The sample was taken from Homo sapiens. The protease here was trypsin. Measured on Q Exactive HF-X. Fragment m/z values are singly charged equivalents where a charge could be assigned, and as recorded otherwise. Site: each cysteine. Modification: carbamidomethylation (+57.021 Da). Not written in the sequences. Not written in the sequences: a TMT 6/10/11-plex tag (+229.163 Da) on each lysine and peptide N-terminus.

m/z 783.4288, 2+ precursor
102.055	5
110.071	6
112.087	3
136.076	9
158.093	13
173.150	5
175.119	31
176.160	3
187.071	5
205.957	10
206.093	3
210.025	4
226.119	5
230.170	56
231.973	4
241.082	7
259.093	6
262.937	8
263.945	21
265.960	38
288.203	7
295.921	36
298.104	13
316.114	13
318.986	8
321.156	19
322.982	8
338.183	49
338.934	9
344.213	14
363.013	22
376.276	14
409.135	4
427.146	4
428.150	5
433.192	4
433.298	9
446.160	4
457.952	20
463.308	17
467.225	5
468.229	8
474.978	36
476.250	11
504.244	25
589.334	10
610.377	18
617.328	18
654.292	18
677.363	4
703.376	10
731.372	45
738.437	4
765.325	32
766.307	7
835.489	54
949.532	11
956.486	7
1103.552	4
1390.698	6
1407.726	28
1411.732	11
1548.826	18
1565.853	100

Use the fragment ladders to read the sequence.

The 2+ precursor at m/z 783.4288 corresponds to a neutral mass of 1564.843 Da.

y ions in order from the C-terminus, measured from water plus a proton (19.018):
y1 376.276: +357.258 = K(+229.16)
y2 463.308: +87.032 = S
y3 610.377: +147.069 = F
y4 738.437: +128.060 = Q
y5 835.489: +97.052 = P
y6 949.532: +114.043 = N
Step from the final y ion to the whole peptide (MH+): 616.32 = a gap, left open

b ladder, read from the N-terminal end, beginning with a proton (1.007):
b1 344.213: +343.206 = N with the terminal +229.16
b2 504.244: +160.031 = C(+57.02)
b3 617.328: +113.084 = L/I
b4 731.372: +114.044 = N
b6 956.486: +225.114 = a mass that would fit P + Q
b7 1103.552: +147.066 = F
Gap from the last b ion to MH+ - H2O: 444.29 = a mass that would fit K(+229.16) + S

The match is NCLNPQFSK (calculated mass 1564.844 Da). Caveat: nothing in these steps tells L from I.

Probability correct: 99%
Assignments: precursor+ (1565.85), whole tag (230.17), y5+ (835.49), b4+ (731.37), b2+ (504.24), y3+ (610.38), b3+ (617.33), y2+ (463.31), y1+ (376.28), b1+ (344.21), y6+ (949.53), a2+ (476.25), a4+ (703.38), a3+ (589.33), b6+ (956.49), b7+ (1103.55), y4+ (738.44)